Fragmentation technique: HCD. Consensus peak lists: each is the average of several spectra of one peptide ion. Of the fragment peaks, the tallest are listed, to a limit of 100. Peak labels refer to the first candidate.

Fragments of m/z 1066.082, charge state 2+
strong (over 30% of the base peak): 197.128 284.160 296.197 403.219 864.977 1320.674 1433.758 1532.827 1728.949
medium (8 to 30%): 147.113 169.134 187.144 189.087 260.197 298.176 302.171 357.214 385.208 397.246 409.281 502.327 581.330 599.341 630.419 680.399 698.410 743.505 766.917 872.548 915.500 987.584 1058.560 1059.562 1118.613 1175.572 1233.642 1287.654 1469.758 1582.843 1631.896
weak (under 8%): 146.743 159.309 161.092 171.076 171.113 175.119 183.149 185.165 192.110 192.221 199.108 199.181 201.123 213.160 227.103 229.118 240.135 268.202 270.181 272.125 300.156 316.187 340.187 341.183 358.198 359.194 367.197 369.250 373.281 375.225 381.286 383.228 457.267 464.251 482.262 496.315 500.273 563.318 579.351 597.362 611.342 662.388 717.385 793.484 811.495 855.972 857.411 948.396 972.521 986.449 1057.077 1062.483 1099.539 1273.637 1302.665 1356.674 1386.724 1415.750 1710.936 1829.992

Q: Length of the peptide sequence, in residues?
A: The peptide has 19 residues.

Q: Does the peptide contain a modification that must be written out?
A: Yes. Modification(s): deamidation on N10.

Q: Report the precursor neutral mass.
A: From (m/z − 1.00728) × 2 we get 2130.149 Da.

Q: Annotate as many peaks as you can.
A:
- 147.11: y1+
- 260.20: y2+
- 373.28: y3+
- 502.33: y4+
- 630.42: y5+
- 743.51: y6+
- 872.55: y7+
- 1118.61: y9+
- 1233.64: y10+
- 1320.67: y11+
- 1433.76: y12+
- 717.39: y12++
- 1532.83: y13+
- 766.92: y13++
- 1631.90: y14+
- 1728.95: y15+
- 864.98: y15++
- 1829.99: y16+
- 915.50: y16++
- 189.09: b2+
- 302.17: b3+
- 403.22: b4+
- 500.27: b5+
- 599.34: b6+
- 698.41: b7+
- 811.50: b8+
- 1302.67: y11-H2O+
- 1415.75: y12-H2O+
- 1710.94: y15-H2O+
- 855.97: y15-H2O++
- 171.08: b2-H2O+
- 284.16: b3-H2O+
- 385.21: b4-H2O+
- 482.26: b5-H2O+
- 581.33: b6-H2O+
- 680.40: b7-H2O+
- 793.48: b8-H2O+
- 161.09: a2+
- 375.23: a4+
- 1057.08: precursor-H2O++
- 169.13: internal-PV-CO
- 171.11: internal-TP-CO
- 185.17: internal-VI-CO
- 197.13: internal-PV
- 199.11: internal-TP
- 201.12: internal-IS
- 213.16: internal-VI
- 296.20: internal-PVV
- 298.18: internal-TPV
- 316.19: internal-TLT
- 397.25: internal-TPVV
- 409.28: internal-PVVI
- 496.32: internal-PVVIS
- 611.34: internal-PVVISN[Deamidated]

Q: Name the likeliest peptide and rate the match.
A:
#1 STLTPVVISN[Deamidated]MDEIKELIK: 0.99

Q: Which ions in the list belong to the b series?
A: b2, b3, b4, b5, b6, b7 and b8.

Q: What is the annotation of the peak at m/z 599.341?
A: What appears at m/z 599.341 is b6+, namely the first 6 residues (STLTPV), charge 1+.

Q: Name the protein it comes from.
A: PTS system glucose-specific EIIA component (crr, P69783), residues 134 to 152.